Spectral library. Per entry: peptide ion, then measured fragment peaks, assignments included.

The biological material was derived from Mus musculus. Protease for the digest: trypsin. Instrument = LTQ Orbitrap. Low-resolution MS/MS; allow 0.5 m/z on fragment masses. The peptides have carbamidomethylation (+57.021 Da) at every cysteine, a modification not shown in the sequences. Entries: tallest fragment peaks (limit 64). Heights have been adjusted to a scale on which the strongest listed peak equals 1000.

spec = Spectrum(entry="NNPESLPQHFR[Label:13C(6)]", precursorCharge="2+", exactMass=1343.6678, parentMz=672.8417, peaks=[(328.25, 33, "y2"), (396.67, 39), (421.02, 44), (438.29, 43, "b4-NH3"), (465.38, 53, "y3"), (474.40, 36), (480.44, 45), (525.33, 36, "b5-NH3"), (528.36, 64), (533.43, 35), (540.88, 73), (542.10, 46), (549.86, 69), (556.21, 77), (558.76, 1000, "y9^2"), (559.47, 84), (575.13, 39), (599.22, 49), (600.52, 230), (603.25, 36), (604.41, 38), (612.43, 62), (613.28, 35), (616.03, 46), (620.27, 83), (621.52, 68), (624.29, 49), (627.26, 77), (628.89, 38), (633.80, 45), (637.35, 180, "b6-H2O"), (638.48, 73, "b6-H2O 13C"), (641.69, 43), (642.69, 49), (645.42, 44), (646.31, 38), (648.46, 81), (649.49, 33), (650.81, 86), (652.63, 43), (654.18, 159), (655.17, 297), (656.09, 110), (657.16, 119), (658.22, 89), (659.63, 96), (660.85, 107), (663.14, 387), (664.30, 756, "p-H2O^2"), (664.98, 66), (689.46, 59), (690.44, 765, "y5"), (691.50, 40, "y5 13C"), (742.99, 40), (803.57, 115, "y6"), (847.59, 65), (871.42, 40), (890.54, 193, "y7"), (1017.40, 46), (1019.65, 43, "y8"), (1067.57, 42), (1116.64, 266, "y9"), (1164.47, 45), (1223.47, 34)])
Chance of being right: 99%

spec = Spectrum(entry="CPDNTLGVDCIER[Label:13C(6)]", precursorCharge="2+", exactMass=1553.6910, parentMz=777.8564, peaks=[(309.16, 77), (310.28, 68), (322.25, 140), (373.14, 78, "b3"), (408.29, 204), (422.16, 74), (487.33, 61), (495.17, 312), (521.21, 67), (527.25, 78), (545.13, 68), (553.39, 121), (571.10, 97, "b5-NH3"), (583.21, 349, "y4"), (584.17, 104, "y4 13C"), (596.29, 173), (625.29, 61), (649.38, 59, "y11^2"), (663.23, 412), (666.10, 78), (678.34, 73), (683.32, 58, "b6-H2O"), (684.23, 114, "b6-NH3"), (695.35, 97), (698.22, 635, "y5"), (699.22, 152, "y5 13C"), (701.20, 68, "b6"), (727.12, 66), (734.19, 68), (735.40, 735), (745.09, 92), (751.13, 125), (759.54, 109), (760.21, 771), (761.16, 1000), (768.99, 977, "p-H2O^2"), (769.84, 163), (797.36, 80, "y6"), (810.27, 269), (811.21, 90), (840.22, 146, "b8-NH3"), (854.29, 927, "y7"), (855.29, 353, "y7 13C"), (909.29, 168), (954.46, 60, "b9-H2O"), (955.29, 84, "b9-NH3"), (967.29, 315, "y8"), (968.39, 203, "y8 13C"), (1009.48, 73), (1010.32, 128), (1011.40, 115), (1012.41, 182), (1013.39, 113), (1042.21, 141), (1060.22, 120), (1068.47, 68, "y9"), (1097.38, 72), (1111.06, 72), (1129.23, 136), (1147.39, 115), (1182.34, 68, "y10"), (1183.46, 112), (1297.42, 105, "y11"), (1298.48, 62, "y11 13C")])
Chance of being right: 99%

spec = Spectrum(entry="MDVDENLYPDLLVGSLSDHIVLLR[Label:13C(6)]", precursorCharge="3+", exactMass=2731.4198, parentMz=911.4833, peaks=[(346.14, 20, "b3"), (572.34, 16), (590.19, 34, "b5"), (669.14, 17), (675.30, 17), (686.27, 18), (687.11, 78), (688.03, 19), (701.25, 21), (704.16, 28, "b6"), (756.39, 17), (782.22, 26), (799.19, 33), (800.07, 133), (801.10, 38), (816.71, 19), (817.38, 78, "b7"), (818.46, 24, "b7 13C"), (829.47, 59), (838.28, 19), (864.47, 15), (868.32, 35), (875.01, 28), (877.07, 1000, "y16^2"), (878.66, 20), (890.01, 43), (893.49, 52), (894.35, 41), (899.29, 25), (945.22, 15), (949.67, 22), (955.86, 24), (956.72, 80), (958.32, 677), (959.02, 594, "y17^2"), (960.42, 17), (961.61, 21), (962.70, 17), (963.32, 77, "b8-NH3"), (964.18, 27, "b8-NH3 13C"), (980.12, 75), (1006.31, 17), (1014.46, 44), (1015.18, 315, "y18^2"), (1063.31, 28), (1071.91, 225), (1072.56, 142, "y19^2"), (1073.64, 15), (1107.48, 16), (1127.62, 43), (1136.76, 169, "y20^2"), (1144.67, 16), (1176.48, 16), (1185.69, 37), (1193.07, 27), (1194.21, 326, "y21^2"), (1215.42, 23), (1216.57, 21), (1235.22, 28), (1243.40, 53), (1244.14, 66), (1292.57, 17), (1314.70, 18), (1434.44, 21)])
Chance of being right: 99%